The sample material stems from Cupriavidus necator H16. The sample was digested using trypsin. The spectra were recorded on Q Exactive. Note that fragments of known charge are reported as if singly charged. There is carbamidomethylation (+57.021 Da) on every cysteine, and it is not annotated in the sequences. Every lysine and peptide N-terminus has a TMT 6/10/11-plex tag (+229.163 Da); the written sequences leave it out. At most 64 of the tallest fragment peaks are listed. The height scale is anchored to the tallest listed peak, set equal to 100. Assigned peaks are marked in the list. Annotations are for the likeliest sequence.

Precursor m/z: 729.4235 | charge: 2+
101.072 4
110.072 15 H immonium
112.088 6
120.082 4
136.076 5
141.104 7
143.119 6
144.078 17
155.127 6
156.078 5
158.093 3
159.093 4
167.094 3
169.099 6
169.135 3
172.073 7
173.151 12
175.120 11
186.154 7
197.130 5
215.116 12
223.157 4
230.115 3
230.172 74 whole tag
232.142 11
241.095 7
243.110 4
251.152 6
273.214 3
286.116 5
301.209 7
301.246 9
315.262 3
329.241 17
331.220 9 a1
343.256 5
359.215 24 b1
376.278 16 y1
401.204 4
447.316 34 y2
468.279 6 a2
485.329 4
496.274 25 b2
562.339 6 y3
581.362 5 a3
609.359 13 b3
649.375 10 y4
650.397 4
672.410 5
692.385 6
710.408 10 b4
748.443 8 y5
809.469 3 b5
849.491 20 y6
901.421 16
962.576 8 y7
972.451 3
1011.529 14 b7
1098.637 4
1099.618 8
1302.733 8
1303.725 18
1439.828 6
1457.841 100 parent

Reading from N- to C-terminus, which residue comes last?
Residue: lysine (K).

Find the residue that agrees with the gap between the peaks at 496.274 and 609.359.
The two peaks differ by 113.085; this matches leucine or isoleucine (L/I), residue mass 113.084.

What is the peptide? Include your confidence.
EHLTVSDAK (confident)

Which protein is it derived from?
Periplasmic chaperone PpiD (H16_A1499, Q0KBJ0), residues 105 to 113.